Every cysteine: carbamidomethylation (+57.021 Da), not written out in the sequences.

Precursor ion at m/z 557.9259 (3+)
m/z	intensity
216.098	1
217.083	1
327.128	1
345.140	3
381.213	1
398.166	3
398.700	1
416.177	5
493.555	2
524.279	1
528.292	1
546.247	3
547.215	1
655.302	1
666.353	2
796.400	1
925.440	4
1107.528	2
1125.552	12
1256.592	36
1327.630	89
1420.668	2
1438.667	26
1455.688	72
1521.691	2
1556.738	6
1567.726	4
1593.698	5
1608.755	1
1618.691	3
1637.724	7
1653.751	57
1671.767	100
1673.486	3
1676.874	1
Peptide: DTQAMK[Lactyl]EMHFHPK 75%
Ion assignments:
ion	m/z
y4	528.292
y6	796.400
y6++	398.700
y7	925.440
y8	1125.552
y9	1256.592
y10	1327.630
y11	1455.688
y12	1556.738
b2	217.083
b3	345.140
b4	416.177
b5	547.215
y8-H2O	1107.528
y10-H2O++	655.302
y11-NH3	1438.667
b3-H2O	327.128
b4-H2O	398.166
parent	1671.767

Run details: The material is from Mus musculus. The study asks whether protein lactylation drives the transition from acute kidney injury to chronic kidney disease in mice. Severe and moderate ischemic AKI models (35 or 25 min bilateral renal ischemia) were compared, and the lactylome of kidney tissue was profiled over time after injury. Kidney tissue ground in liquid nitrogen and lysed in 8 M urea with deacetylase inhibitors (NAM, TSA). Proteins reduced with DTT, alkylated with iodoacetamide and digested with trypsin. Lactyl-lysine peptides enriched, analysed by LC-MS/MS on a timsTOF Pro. Conditions of this sample: material: kidney. The protease used was trypsin. The mass spectrometer used for acquisition was timsTOF Pro. Processing: isotope clusters collapsed and converted to charge 1; other peaks left as measured.